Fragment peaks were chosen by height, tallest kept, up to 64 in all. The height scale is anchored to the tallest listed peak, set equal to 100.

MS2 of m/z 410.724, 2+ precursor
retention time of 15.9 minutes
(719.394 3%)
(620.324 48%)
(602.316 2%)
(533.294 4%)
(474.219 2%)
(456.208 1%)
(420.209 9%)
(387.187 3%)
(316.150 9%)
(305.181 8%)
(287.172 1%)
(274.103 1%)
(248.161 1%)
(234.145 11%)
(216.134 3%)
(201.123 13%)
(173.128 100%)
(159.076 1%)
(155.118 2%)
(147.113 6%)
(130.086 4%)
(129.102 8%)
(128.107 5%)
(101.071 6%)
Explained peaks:
y1-18: 129.102
y1-17: 130.086
y1: 147.113
internal AS: 159.076
a2: 173.128
b2: 201.123
y2-18: 216.134
y2: 234.145
internal DAS: 274.103
y3-18: 287.172
y3: 305.181
internal SLD: 316.150
internal SLDA: 387.187
y4: 420.209
y5: 533.294
y6-18: 602.316
y6: 620.324
y7: 719.394
Best candidate: TVSLDASK (confidence 99%)
PTMs: none | Monoisotopic mass: 819.4338 Da | Cleavages seen: 7 of 7 | Precursor neutral mass: 819.433 Da | Order taken from the database: none

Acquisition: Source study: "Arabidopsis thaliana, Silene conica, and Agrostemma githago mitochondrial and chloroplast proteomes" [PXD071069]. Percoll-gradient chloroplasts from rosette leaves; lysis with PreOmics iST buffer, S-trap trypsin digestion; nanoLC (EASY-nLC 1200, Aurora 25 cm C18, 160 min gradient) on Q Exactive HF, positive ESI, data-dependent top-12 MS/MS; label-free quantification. Recorded for this sample: organism: Arabidopsis thaliana; strain: Col-0; material: purified chloroplasts from rosette leaves; time: about 9 weeks after sowing; medium: potting mix, short day (10 h light); extract: PreOmics iST lysis, S-trap tryptic digest. The enzyme used for digestion was trypsin. The fragmentation method was HCD, and the measurements were made on Q Exactive HF.